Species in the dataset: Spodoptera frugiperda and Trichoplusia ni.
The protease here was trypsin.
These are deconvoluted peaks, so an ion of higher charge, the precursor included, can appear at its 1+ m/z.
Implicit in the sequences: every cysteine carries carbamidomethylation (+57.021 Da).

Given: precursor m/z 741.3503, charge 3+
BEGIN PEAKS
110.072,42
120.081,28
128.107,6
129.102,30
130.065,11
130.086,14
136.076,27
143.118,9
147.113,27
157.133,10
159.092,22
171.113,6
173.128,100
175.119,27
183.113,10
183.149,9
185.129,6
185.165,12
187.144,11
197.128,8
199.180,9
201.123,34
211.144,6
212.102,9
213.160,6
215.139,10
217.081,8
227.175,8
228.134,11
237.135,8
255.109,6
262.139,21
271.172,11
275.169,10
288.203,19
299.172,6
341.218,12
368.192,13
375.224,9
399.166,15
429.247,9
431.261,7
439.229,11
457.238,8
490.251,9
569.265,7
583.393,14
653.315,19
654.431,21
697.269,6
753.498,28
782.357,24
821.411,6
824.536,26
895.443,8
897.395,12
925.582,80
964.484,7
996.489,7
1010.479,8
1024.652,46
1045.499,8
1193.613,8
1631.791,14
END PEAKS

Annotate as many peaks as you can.
147.11: y(1), 262.14: y(2), 375.22: y(3), 490.25: y(4), 653.32: y(5), 895.44: y(7), 996.49: y(8), 201.12: b(2), 897.40: b(8), 1010.48: b(9), 129.10: y(1)-H2O, 130.09: y(1)-NH3, 183.11: b(2)-H2O, 173.13: a(2), 110.07: imm(H), 136.08: imm(Y)

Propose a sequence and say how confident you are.
- TVDEVHTDITDTLEYDIDK: 99%

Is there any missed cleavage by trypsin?
No site was missed.

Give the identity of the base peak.
The ion a(2) accounts for m/z 173.128: the first 2 residues (TV), charge 1+, minus CO.

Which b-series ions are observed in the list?
b2, b8 and b9.